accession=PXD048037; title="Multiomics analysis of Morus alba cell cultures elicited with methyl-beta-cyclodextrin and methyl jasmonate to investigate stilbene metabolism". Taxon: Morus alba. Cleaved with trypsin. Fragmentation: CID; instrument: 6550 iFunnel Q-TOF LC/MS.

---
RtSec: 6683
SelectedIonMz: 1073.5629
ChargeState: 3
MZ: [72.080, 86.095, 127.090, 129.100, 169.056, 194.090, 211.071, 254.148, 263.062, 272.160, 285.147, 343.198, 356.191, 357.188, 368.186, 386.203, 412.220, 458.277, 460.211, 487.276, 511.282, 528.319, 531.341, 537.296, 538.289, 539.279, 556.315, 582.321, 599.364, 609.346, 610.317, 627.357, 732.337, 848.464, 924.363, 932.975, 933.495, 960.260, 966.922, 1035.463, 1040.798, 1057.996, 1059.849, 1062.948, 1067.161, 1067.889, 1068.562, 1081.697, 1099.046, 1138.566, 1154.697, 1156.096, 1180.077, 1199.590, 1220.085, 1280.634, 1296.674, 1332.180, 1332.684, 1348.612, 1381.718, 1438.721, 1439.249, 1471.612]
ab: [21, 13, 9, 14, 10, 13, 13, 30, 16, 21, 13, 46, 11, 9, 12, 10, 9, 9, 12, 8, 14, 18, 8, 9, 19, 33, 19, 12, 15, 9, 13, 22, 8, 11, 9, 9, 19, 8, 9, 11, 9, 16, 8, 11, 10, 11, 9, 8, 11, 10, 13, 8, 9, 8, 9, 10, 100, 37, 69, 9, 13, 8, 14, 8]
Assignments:
mz,ion
72.08,immonium V
86.10,immonium L/I
129.10,y1-H2O
254.15,b3-H2O
272.16,b3
343.20,b4
356.19,int(ANVA)
386.20,int(SLAN)
538.29,b6-H2O
539.28,b6-NH3
556.32,b6
609.35,b7-H2O
610.32,b7-NH3
627.36,b7
932.98,y18++
1067.89,parent-NH3+++
1296.67,y24++
1332.18,y25++
1332.68,y12-H2O
1381.72,y26++
1438.72,y27++
Proposed peptide: ASLANVAPWIMTVGAGTLDRDFPAYAVLGNK
ID confidence: tentative, 60%
Precursor neutral mass: 3217.667 Da